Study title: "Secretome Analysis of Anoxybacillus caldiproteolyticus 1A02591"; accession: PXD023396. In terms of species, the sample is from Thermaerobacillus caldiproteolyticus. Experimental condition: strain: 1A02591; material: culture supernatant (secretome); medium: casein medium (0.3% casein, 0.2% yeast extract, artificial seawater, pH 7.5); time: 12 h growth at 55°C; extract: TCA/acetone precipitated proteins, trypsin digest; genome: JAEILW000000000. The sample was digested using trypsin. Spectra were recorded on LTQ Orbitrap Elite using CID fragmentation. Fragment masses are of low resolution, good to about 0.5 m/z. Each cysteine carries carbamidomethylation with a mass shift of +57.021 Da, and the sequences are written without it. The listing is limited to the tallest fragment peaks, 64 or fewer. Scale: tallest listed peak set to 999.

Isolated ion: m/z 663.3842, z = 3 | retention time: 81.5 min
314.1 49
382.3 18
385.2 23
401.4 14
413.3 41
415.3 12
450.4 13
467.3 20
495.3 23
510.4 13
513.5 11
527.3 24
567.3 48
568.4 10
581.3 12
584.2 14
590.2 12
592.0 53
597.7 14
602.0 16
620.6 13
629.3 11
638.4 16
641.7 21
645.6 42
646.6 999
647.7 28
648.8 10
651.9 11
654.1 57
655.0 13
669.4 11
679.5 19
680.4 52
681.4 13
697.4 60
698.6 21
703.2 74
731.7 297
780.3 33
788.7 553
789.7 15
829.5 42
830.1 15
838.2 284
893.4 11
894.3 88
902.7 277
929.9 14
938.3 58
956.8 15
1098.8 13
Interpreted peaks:
- b3, 314.1
- a4, 385.2
- b4, 413.3
- b5, 527.3
- b6-NH3, 567.3
- b6-NH3 isotope, 568.4
- y11(2+), 646.6
- b7-NH3, 680.4
- b7-NH3 isotope, 681.4
- y12(2+), 703.2
- y13(2+), 731.7
- y14(2+), 788.7
- y15(2+), 838.2
- y16-NH3(2+), 894.3
- y16(2+), 902.7
- y17(2+), 938.3
Peptide: LAEVNGIPLNRPLQIGQR - probable
Formula: C87H150N28O25
Monoisotopic mass: 1987.1327 Da
Precursor mass error: -1.0 ppm
Cleavages seen: 7 of 17
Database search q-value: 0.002
From protein: Spore germination protein (HNR31_003768, A0A7V9ZAC4)
Taxon: Thermaerobacillus caldiproteolyticus
Precursor neutral mass: 1987.131 Da
Order taken from the database: P8-R18